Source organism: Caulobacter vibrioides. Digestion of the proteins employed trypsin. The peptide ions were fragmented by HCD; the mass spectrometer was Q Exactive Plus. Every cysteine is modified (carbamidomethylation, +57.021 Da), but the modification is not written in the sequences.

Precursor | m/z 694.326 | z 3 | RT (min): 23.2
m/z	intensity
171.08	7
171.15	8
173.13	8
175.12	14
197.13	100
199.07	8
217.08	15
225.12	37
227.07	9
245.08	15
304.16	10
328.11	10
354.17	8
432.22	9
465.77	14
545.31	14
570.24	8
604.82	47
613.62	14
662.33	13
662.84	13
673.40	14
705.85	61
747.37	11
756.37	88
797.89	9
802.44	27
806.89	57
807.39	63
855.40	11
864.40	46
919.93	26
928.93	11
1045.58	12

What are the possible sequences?
(-17.03)-QIEDTTSDYDKEKLQER, 99%

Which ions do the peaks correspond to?
| m/z | ion |
|---|---|
| 175.12 | y1 |
| 197.13 | a2 |
| 199.07 | internal DT-H2O |
| 217.08 | internal DT |
| 225.12 | b2 |
| 227.07 | internal ED-H2O |
| 245.08 | internal ED |
| 304.16 | y2 |
| 354.17 | b3 |
| 432.22 | y3 |
| 465.77 | y7(2+) |
| 545.31 | y4 |
| 570.24 | b5 |
| 604.82 | y9(2+) |
| 662.33 | y10(2+) |
| 662.84 | y10(2+) iso1 |
| 673.40 | y5 |
| 705.85 | y11(2+) |
| 747.37 | y12-H2O(2+) |
| 756.37 | y12(2+) |
| 797.89 | y13-H2O(2+) |
| 802.44 | y6 |
| 806.89 | y13(2+) |
| 807.39 | y13(2+) iso1 |
| 855.40 | y14-H2O(2+) |
| 864.40 | y14(2+) |
| 919.93 | y15-H2O(2+) |
| 928.93 | y15(2+) |

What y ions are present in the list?
y1, y2, y3, y4, y5, y6, y7, y9, y10, y11, y12, y13, y14 and y15.